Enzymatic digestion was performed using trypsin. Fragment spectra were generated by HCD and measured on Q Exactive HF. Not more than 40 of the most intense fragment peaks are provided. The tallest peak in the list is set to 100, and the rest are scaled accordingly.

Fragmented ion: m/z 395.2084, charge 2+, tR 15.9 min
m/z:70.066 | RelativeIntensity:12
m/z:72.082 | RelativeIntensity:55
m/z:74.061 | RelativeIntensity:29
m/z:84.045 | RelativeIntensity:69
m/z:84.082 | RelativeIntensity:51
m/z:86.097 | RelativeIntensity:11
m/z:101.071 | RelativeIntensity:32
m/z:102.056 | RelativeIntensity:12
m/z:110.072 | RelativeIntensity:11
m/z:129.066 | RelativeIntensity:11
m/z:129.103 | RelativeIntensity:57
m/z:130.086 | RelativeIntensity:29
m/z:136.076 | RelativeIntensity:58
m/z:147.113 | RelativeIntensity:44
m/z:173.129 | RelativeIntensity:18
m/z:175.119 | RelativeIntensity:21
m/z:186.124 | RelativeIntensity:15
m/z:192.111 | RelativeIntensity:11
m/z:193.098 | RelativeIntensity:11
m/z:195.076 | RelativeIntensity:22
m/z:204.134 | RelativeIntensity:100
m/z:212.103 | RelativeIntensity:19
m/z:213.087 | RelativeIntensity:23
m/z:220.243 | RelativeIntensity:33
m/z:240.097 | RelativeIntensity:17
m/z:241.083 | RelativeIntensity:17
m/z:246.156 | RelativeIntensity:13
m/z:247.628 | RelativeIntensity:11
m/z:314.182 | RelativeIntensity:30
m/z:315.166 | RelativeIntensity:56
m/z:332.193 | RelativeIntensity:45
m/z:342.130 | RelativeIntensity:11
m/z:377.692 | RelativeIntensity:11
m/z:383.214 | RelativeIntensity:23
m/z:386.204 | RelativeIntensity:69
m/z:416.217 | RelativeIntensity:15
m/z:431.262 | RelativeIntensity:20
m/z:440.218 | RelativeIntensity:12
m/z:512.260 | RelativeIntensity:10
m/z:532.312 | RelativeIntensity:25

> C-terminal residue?
Lysine, written K.

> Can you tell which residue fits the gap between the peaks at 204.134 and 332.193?
Here the gap is 128.059, a match for glutamine (Q) with its residue mass of 128.059.

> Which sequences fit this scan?
QETVQGK
ID confidence: 0.99
Other candidates: -

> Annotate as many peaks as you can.
204.134 = y2; 386.204 = precursor-H2O(2+); 84.045 = immonium E-H2O; 129.103 = y1-H2O; 315.166 = y3-NH3; 72.082 = immonium V; 84.082 = immonium K-NH3; 332.193 = y3; 147.113 = y1; 101.071 = a1; 314.182 = y3-H2O; 130.086 = y1-NH3; 74.061 = immonium T; 532.312 = y5; 431.262 = y4; 240.097 = b2-H2O; 241.083 = b2-NH3; 186.124 = y2-H2O; 102.056 = immonium E; 440.218 = b4-H2O; 342.130 = b3-NH3

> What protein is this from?
Spectrin beta chain (beta-Spec, Q00963), residues 278 to 284.